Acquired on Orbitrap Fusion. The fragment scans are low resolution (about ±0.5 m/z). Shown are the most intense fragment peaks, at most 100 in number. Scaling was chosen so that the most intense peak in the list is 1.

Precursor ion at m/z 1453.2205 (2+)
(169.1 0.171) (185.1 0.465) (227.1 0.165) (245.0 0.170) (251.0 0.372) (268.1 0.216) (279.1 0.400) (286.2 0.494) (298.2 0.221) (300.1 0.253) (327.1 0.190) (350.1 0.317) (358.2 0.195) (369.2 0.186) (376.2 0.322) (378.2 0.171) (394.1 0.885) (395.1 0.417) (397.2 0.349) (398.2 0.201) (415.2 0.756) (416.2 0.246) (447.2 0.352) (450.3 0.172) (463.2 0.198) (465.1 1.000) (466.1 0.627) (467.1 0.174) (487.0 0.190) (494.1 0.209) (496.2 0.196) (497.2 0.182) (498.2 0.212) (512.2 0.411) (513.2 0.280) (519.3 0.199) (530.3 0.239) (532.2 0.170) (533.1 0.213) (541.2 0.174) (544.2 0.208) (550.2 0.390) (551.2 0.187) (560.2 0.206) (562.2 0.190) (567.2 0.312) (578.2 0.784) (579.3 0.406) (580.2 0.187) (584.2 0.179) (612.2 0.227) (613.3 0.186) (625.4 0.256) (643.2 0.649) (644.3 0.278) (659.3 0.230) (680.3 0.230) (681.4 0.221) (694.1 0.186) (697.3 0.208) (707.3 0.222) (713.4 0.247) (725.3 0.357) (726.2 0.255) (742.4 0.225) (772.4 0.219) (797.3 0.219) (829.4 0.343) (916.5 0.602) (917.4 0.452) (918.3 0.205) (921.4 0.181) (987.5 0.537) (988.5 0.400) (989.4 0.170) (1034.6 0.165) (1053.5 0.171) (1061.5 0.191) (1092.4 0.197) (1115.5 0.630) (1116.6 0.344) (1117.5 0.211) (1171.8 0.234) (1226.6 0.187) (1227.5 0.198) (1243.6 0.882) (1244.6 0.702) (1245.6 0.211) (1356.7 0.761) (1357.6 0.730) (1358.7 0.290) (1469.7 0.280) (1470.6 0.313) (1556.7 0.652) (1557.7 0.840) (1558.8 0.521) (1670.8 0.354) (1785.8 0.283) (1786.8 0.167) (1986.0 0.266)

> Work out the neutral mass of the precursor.
It comes to 2904.426 Da, via (m/z − 1.00728) × 2.

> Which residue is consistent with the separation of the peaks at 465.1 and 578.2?
Subtraction gives 113.1, which matches the residue mass of leucine or isoleucine (L/I) (113.1).

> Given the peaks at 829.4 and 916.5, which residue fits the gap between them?
Peak-to-peak difference 87.1; matches serine (S), residue mass 87.0.

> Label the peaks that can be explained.
y1+ (185.1); y2+ (286.2); y3+ (415.2); y4+ (530.3); y5+ (643.2); y6+ (742.4); y7+ (829.4); y8+ (916.5); y9+ (987.5); y10+ (1115.5); y11+ (1243.6); y12+ (1356.7); y13+ (1469.7); y14+ (1556.7); b2+ (279.1); b3+ (394.1); b4+ (465.1); b5+ (578.2); b6+ (725.3); b8+ (921.4); y2-H2O+ (268.1); y3-H2O+ (397.2); y4-H2O+ (512.2); y5-H2O+ (625.4); y11-NH3+ (1226.6); b4-H2O+ (447.2); b5-H2O+ (560.2); b6-H2O+ (707.3); a2+ (251.0); a5+ (550.2); a6+ (697.3); y3+ M+1 (416.2); y5+ M+1 (644.3); y8+ M+1 (917.4); y9+ M+1 (988.5); y10+ M+1 (1116.6); y11+ M+1 (1244.6); y12+ M+1 (1357.6); y13+ M+1 (1470.6)

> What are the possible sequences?
DYDALFPVAEDISLLQQASSVLDETR[Label:13C(6)15N(4)]
Reliability: near certain

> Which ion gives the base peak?
m/z 465.1 is assigned as b4+, that is, the first 4 residues (DYDA), charge 1+.

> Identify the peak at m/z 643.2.
Assignment for m/z 643.2: y5+, i.e. the last 5 residues (LDETR), charge 1+.

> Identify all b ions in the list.
b2, b3, b4, b5, b6 and b8.